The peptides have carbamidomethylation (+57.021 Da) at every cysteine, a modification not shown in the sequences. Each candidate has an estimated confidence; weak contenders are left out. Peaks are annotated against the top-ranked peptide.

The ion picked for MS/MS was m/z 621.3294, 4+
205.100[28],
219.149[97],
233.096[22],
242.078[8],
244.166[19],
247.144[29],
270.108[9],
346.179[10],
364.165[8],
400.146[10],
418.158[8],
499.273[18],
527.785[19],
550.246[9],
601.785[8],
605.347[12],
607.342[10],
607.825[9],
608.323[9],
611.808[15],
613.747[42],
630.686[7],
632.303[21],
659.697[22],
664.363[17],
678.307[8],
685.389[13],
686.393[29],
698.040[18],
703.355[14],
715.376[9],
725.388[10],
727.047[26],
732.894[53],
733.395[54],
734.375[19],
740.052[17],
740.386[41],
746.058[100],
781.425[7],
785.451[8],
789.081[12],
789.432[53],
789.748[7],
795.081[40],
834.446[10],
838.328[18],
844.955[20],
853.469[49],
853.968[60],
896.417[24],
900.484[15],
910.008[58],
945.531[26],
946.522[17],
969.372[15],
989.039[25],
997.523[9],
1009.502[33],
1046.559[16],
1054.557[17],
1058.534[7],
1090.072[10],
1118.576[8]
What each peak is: 733.395 (y6); 834.446 (y7 +T); 1058.534 (y9 +SH); 607.825 (y10²⁺ +R); 664.363 (y11²⁺ +L); 732.894 (y12²⁺ +H); 789.432 (y13²⁺ +I); 853.469 (y14²⁺ +Q); 910.008 (y15²⁺ +L); 945.531 (y16²⁺ +A); 630.686 (y16³⁺); 989.039 (y17²⁺ +S); 659.697 (y17³⁺); 1046.559 (y18²⁺ +D); 1090.072 (y19²⁺ +S); 727.047 (y19³⁺); 1118.576 (y20²⁺ +G); 746.058 (y20³⁺); 795.081 (y21³⁺ +F); 247.144 (b2 +VF); 698.040 (b19³⁺); 715.376 (y6-H2O); 844.955 (y14-NH3²⁺); 219.149 (a2); 608.323 (y10²⁺ isotope); 853.968 (y14²⁺ isotope)
Best match: VFGSDSALQIHLRSHTGERPFK 99%
Elemental formula: C110H172N34O32
Backbone bonds with an ion: 16 of 21
Order not fixed by the main ion series: S14-H15, G17-R19, P20-K22

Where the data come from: The biological material was derived from Homo sapiens. Conditions of this sample: strain: U2OS; treatment: hydroxyurea; time: 2 h; extract: His10-SUMO-2 conjugate purification (denaturing). Enzymatic digestion was performed using trypsin. Peptides were fragmented with HCD.